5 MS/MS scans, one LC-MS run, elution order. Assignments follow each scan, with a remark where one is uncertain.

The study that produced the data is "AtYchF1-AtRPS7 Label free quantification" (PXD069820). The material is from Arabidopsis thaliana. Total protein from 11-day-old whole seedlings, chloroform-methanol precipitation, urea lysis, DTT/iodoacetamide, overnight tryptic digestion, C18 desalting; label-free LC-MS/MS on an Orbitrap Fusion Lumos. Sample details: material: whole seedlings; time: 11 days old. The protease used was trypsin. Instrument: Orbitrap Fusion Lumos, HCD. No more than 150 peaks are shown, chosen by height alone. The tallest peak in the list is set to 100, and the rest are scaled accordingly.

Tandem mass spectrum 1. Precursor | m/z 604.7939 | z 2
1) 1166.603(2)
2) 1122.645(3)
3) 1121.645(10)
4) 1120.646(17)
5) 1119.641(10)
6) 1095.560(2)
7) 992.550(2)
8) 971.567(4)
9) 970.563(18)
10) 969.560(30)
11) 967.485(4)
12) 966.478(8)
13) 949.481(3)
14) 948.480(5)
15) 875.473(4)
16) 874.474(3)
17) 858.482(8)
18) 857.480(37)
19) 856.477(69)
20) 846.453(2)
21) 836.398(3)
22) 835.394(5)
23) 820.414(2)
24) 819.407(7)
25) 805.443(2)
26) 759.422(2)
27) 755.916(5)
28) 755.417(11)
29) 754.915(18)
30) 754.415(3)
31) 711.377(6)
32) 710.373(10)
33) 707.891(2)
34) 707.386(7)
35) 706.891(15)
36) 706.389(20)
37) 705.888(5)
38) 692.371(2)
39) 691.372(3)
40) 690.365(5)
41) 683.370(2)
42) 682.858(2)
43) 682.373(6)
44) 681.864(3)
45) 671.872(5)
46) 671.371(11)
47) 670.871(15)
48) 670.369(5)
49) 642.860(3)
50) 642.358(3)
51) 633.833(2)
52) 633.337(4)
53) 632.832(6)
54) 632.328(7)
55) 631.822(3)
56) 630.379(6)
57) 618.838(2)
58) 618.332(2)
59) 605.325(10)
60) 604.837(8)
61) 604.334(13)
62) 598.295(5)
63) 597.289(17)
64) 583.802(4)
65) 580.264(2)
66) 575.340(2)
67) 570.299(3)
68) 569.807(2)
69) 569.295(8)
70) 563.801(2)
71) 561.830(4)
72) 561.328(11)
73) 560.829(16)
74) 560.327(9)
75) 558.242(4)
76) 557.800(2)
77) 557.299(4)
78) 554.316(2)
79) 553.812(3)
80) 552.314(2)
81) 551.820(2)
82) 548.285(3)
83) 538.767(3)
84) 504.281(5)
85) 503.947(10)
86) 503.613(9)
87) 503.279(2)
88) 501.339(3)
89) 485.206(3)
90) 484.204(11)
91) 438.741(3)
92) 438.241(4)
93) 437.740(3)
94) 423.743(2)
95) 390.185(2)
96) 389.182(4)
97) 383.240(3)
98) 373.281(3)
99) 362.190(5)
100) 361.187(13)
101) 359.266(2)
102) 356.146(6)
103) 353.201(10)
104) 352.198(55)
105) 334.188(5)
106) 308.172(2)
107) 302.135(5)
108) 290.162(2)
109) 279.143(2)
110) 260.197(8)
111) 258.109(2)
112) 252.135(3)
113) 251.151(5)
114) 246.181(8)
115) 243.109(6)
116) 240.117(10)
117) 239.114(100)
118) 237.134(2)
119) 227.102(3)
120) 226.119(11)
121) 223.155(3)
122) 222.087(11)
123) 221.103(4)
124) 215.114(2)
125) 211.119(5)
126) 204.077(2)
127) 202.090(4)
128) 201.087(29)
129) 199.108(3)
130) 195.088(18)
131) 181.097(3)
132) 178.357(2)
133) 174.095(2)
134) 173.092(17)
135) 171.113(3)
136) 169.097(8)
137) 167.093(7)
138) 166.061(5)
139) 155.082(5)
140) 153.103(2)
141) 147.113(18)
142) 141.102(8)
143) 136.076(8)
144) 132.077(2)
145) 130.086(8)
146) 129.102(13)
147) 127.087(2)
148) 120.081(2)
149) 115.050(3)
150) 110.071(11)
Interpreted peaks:
mz,ion
115.050,b2
120.081,Imm-F
129.102,y1-18
130.086,y1-17
147.113,y1
215.114,a3
243.109,b3
260.197,y2
359.266,y3
538.767,y9-18^2+
575.340,y5
690.365,y6
691.372,y6 iso1
692.371,y6 iso2
819.407,y7
820.414,y7 iso1
966.478,y8
967.485,y8 iso1
Top candidate: GGQFEDSEVLK
Estimated confidence: high, 90%
Monoisotopic mass: 1207.5721 Da | Precursor mass error: +1.0 ppm | Backbone bonds with an ion: 8 of 10 | Order taken from the database: S7-E8

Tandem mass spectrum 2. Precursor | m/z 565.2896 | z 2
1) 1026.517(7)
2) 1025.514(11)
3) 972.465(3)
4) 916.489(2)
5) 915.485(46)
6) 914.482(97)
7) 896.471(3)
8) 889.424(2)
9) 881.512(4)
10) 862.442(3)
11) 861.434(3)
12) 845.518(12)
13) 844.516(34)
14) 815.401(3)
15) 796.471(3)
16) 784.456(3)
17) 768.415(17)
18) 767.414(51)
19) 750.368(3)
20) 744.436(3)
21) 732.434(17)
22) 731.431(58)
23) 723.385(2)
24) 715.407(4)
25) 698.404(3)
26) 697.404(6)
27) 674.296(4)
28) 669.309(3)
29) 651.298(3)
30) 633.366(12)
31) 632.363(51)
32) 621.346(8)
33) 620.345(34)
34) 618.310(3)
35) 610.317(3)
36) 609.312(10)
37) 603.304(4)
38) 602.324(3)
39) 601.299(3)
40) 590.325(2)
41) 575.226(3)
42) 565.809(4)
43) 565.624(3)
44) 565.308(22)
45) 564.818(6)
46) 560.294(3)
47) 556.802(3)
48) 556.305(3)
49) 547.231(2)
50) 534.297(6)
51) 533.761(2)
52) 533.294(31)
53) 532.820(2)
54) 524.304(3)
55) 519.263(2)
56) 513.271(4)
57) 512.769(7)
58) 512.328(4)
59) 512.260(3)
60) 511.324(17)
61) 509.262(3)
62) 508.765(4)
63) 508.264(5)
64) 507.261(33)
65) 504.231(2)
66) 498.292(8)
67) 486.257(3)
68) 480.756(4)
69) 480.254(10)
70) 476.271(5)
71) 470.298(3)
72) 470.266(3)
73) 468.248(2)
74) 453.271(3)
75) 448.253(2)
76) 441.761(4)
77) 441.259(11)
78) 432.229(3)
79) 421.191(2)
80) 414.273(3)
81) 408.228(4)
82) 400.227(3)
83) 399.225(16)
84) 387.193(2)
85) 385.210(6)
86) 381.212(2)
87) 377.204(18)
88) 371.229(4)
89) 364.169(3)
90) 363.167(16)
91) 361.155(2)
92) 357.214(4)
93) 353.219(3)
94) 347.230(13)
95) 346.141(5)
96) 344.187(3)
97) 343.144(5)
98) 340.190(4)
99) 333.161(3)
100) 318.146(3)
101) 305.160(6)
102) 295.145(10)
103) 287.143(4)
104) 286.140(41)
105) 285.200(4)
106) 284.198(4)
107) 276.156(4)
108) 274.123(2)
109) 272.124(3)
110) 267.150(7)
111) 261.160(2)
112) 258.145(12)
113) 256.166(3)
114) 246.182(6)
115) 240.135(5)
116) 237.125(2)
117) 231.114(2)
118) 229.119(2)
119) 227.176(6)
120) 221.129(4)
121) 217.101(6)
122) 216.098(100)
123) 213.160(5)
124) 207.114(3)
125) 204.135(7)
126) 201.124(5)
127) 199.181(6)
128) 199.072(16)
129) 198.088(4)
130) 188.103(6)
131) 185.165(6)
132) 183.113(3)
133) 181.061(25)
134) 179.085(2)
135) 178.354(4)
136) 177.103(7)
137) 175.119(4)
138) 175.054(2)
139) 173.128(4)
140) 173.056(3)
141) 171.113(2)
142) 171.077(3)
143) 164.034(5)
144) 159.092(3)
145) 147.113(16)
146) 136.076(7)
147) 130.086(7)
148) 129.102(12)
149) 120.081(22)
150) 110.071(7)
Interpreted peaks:
mz,ion
120.081,Imm-F
129.102,y1-18
130.086,y1-17
147.113,y1
173.128,internal TV-28
183.113,internal TV-18
188.103,a2
198.088,b2-18
199.072,b2-17
201.124,internal TV
216.098,b2
217.101,b2 iso1
246.182,y2
261.160,internal FI
267.150,internal FF-28
274.123,internal IC[Carbamidomethyl]
295.145,internal FF
343.144,internal C[Carbamidomethyl]TV-18
346.141,b3-17
347.230,y3
361.155,internal C[Carbamidomethyl]TV
363.167,b3
364.169,b3 iso1
408.228,internal FFI
421.191,internal FIC[Carbamidomethyl]
507.261,y4
508.264,y4 iso1
509.262,y4 iso2
512.769,y8-18^2+
513.271,y8-18^2+ iso1
620.345,y5
621.346,y5 iso1
767.414,y6
768.415,y6 iso1
896.471,y7-18
914.482,y7
915.485,y7 iso1
916.489,y7 iso2
1025.514,y8-17
1026.517,y8-17 iso1
Top candidate: SQFFIC[Carbamidomethyl]TVK
Estimated confidence: very high, 99%
Monoisotopic mass: 1128.5638 Da | Precursor mass error: +0.8 ppm | Backbone bonds with an ion: 7 of 8 | Order taken from the database: S1-Q2

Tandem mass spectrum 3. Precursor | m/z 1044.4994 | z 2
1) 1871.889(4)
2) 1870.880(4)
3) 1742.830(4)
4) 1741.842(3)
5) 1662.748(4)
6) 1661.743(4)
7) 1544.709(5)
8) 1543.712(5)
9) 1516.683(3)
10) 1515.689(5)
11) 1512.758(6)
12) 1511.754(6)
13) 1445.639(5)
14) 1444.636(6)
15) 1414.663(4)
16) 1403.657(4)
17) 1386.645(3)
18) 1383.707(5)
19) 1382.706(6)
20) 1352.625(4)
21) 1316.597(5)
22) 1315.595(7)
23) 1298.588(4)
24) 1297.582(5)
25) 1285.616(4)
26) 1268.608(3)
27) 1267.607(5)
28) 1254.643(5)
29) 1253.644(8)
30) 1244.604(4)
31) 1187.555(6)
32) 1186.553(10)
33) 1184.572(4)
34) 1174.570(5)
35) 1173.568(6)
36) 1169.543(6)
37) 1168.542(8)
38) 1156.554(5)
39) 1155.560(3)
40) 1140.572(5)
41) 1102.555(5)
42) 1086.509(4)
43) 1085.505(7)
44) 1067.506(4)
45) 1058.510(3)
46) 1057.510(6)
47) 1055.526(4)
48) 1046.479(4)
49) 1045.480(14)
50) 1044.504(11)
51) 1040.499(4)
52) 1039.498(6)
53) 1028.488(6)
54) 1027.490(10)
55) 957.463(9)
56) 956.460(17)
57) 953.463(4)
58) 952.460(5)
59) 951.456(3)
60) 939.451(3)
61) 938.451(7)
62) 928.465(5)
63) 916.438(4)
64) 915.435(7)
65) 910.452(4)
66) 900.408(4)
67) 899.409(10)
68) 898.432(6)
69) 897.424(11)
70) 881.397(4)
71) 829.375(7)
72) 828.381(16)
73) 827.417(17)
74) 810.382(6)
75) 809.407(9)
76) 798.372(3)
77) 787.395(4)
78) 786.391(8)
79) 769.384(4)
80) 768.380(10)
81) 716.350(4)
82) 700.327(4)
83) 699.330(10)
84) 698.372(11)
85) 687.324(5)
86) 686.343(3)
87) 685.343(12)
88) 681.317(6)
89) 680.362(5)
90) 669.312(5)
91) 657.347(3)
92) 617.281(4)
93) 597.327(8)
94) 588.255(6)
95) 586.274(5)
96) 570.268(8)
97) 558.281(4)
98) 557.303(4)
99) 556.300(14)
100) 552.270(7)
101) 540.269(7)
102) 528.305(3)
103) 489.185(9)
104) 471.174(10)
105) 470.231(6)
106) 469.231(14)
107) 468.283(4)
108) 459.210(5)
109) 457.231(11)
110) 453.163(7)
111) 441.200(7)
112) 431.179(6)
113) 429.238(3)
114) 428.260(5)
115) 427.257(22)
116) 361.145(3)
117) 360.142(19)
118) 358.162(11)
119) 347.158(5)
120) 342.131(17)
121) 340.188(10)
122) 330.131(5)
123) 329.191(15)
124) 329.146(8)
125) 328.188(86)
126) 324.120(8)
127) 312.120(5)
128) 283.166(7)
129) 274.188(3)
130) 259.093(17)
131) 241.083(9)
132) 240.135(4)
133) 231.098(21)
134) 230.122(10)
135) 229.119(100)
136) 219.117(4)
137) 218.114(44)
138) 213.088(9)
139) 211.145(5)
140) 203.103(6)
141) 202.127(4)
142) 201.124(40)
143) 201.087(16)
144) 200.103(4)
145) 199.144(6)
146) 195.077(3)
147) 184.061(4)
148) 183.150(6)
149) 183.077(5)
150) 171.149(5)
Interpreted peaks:
mz,ion
171.149,internal VV-28
183.150,internal PI-28
199.144,internal VV
200.103,y2-18
201.087,y2-17
201.124,a2
202.127,a2 iso1
203.103,internal ET-28
211.145,internal PI
213.088,internal ET-18
218.114,y2
219.117,y2 iso1
229.119,b2
230.122,b2 iso1
231.098,internal ET
241.083,internal EE-18
259.093,internal EE
328.188,b3
329.146,y3-18
329.191,b3 iso1
330.131,y3-17
340.188,internal PIE
342.131,internal EET-18
347.158,y3
358.162,internal VEE
360.142,internal EET
361.145,internal EET iso1
427.257,b4
428.260,b4 iso1
431.179,internal TEEA
457.231,internal VVEE
459.210,internal VEET
468.283,internal EKPI
469.231,internal PIEE
470.231,internal PIEE iso1
489.185,internal EETE
528.305,a5
556.300,b5
557.303,b5 iso1
657.347,a6
685.343,b6
686.343,b6 iso1
768.380,b7-18
769.384,b7-18 iso1
786.391,b7
787.395,b7 iso1
897.424,b8-18
898.432,b8-18 iso1
915.435,b8
916.438,b8 iso1
1044.504,precursor^2+
1155.560,y10-18
1173.568,y10
1174.570,y10 iso1
1382.706,b12
1383.707,b12 iso1
1403.657,y12
1511.754,b13
1512.758,b13 iso1
1515.689,y13-17
1516.683,y13-17 iso1
1661.743,y14
1662.748,y14 iso1
1741.842,b15
1870.880,b16
1871.889,b16 iso1
Top candidate: DLVVEETEKPIEETEEAQ
Estimated confidence: very high, 99%
Monoisotopic mass: 2086.9794 Da | Precursor mass error: +2.3 ppm | Backbone bonds with an ion: 11 of 17 | Order taken from the database: D1-L2, K9-E12, T14-E15, A17-Q18

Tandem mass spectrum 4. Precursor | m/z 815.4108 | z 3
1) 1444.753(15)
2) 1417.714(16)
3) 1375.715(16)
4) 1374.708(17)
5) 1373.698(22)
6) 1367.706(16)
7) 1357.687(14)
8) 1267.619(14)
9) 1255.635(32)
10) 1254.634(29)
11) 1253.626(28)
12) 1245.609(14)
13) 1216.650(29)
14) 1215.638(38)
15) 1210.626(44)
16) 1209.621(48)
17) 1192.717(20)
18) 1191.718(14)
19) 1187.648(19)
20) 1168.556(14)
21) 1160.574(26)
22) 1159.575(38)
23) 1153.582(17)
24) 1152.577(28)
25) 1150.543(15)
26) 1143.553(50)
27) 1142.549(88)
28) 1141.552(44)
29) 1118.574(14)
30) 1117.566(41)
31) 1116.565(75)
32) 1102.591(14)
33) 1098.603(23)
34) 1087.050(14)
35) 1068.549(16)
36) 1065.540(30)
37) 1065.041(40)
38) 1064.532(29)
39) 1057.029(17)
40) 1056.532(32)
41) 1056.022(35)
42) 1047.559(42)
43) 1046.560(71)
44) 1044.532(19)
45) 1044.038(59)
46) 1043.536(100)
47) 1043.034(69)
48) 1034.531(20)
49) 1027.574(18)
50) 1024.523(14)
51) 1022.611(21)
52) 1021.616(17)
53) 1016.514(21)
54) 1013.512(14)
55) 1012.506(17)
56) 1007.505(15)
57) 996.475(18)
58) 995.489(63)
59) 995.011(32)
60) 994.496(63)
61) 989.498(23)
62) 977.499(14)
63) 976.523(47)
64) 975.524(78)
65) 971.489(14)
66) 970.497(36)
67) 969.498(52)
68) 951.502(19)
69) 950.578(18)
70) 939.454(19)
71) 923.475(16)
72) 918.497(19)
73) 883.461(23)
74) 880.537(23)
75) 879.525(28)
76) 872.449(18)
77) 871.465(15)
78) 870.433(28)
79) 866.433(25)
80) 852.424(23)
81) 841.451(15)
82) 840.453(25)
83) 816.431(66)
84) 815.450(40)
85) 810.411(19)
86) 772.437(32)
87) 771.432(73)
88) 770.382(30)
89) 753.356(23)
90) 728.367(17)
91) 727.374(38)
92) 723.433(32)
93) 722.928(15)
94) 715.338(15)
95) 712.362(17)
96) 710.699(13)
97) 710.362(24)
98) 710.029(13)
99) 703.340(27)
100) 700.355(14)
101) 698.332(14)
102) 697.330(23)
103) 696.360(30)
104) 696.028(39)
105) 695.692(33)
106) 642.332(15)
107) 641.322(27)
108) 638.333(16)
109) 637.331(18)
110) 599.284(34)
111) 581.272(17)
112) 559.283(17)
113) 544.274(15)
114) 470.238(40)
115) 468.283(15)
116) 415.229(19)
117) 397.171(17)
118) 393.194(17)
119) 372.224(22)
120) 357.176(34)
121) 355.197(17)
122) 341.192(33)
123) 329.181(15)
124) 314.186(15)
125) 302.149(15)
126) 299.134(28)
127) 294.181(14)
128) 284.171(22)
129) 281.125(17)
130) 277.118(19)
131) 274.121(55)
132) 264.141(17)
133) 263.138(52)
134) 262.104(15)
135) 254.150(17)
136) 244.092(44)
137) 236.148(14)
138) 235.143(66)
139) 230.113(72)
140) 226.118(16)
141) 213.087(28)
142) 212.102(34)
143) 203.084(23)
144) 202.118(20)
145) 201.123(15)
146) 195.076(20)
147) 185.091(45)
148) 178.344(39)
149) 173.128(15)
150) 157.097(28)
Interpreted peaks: -
Top candidate: unassigned

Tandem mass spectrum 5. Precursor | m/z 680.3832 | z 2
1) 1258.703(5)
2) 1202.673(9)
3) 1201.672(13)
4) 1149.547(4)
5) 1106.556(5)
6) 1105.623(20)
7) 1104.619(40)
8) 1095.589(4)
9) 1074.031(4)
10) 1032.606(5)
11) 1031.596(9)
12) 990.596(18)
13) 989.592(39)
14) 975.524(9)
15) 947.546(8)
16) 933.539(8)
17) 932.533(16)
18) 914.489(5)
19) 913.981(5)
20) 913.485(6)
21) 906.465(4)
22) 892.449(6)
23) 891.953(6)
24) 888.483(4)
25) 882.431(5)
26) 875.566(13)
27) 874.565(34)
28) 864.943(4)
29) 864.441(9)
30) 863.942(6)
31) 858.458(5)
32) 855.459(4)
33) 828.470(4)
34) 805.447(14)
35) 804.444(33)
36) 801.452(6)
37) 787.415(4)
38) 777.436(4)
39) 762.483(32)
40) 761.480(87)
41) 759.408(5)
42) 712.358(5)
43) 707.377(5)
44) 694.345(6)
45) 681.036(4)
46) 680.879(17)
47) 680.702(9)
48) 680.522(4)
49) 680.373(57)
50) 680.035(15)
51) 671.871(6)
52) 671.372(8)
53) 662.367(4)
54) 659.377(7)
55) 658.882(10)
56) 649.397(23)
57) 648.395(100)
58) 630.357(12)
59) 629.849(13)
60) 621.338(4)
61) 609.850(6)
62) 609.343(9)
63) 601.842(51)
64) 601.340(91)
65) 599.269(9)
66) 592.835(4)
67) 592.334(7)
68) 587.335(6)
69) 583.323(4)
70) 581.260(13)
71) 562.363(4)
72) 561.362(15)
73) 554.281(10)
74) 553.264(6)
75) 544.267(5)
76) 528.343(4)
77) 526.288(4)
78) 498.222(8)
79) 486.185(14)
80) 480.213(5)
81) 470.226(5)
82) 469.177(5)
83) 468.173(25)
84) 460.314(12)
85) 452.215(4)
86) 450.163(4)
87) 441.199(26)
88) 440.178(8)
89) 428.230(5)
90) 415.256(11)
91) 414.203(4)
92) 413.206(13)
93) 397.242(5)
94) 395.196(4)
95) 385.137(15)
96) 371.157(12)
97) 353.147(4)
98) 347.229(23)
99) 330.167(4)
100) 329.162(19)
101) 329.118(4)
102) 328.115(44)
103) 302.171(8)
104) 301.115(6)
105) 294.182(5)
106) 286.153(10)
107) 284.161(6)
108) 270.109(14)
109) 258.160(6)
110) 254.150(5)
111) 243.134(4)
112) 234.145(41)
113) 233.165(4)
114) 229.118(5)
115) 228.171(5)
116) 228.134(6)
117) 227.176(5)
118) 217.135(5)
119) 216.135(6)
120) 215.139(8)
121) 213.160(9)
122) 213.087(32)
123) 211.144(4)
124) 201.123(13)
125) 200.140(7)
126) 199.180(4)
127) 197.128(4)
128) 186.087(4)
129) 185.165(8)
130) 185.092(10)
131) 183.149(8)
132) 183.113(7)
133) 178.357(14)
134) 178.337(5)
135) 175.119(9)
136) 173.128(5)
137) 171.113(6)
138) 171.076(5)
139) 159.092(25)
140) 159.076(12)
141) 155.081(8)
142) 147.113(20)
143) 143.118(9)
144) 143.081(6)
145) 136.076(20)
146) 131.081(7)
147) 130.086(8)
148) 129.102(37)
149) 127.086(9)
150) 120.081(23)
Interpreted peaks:
mz,ion
120.081,Imm-F
129.102,y1-18
130.086,y1-17
143.081,b1
147.113,y1
159.092,Imm-W
294.182,y2
329.162,b2
330.167,b2 iso1
428.230,b3
609.343,y9^2+
609.850,y9^2+ iso1
671.372,precursor-18^2+
671.871,precursor-18^2+ iso1
707.377,y5
787.415,y6-17
804.444,y6
805.447,y6 iso1
932.533,y7
933.539,y7 iso1
1031.596,y8
1032.606,y8 iso1
Top candidate: [Carbamyl]-VWVKPWLNFK
Estimated confidence: low, 40%
Runners-up: another sequence or form (low, 60%)